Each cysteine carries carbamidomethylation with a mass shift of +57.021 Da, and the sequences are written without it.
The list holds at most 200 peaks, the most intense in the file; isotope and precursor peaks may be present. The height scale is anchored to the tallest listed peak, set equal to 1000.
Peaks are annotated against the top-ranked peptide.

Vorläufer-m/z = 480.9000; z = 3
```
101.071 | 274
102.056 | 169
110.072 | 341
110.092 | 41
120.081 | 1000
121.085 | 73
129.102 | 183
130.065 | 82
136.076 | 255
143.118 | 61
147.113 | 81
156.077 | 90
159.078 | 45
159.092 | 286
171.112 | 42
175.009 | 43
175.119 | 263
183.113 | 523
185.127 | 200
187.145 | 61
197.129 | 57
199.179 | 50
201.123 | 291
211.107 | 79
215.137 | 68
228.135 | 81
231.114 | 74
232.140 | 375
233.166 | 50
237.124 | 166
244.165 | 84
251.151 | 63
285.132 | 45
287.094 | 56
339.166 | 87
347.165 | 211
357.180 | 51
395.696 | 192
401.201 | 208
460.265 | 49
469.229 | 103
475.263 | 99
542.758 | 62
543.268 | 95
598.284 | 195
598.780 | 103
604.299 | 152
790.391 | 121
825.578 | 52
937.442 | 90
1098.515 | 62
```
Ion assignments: 175.119 [y1] | 232.140 [y2] | 347.165 [y3] | 475.263 [y4] | 604.299 [y5] | 790.391 [y6] | 395.696 [y6++] | 937.442 [y7] | 469.229 [y7++] | 542.758 [y8++] | 357.180 [b3] | 598.284 [y9-NH3++] | 211.107 [b2-H2O] | 339.166 [b3-H2O] | 102.056 [a1] | 201.123 [a2] | 228.135 [internal VQ] | 101.071 [imm. Q] | 120.081 [imm. F] | 159.092 [imm. W] | 121.085 [imm. F isotope] | 598.780 [y9-NH3++ isotope]
Call: EVQFFWEKN(+0.98)GR
Confidence in the match: 99%
Mods: deamidation on N9 | Chemical formula: C67H93N17O19 | Calculated mass: 1439.6834 Da | Intensity explained: 57% | Backbone bonds with an ion: 8 of 10 | Precursor neutral mass: 1439.678 Da | Order not shown by the fragments: E1-Q3

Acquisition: organism=Homo sapiens. Experimental condition: material: formalin-fixed paraffin-embedded tumor tissue; clinical group: diffuse large B-cell lymphoma; mixed: patient tumor and super-SILAC cell line standard; extract: tryptic peptides, strong anion exchange fractionation. Digestion of the proteins employed trypsin. Ion dissociation was performed by HCD.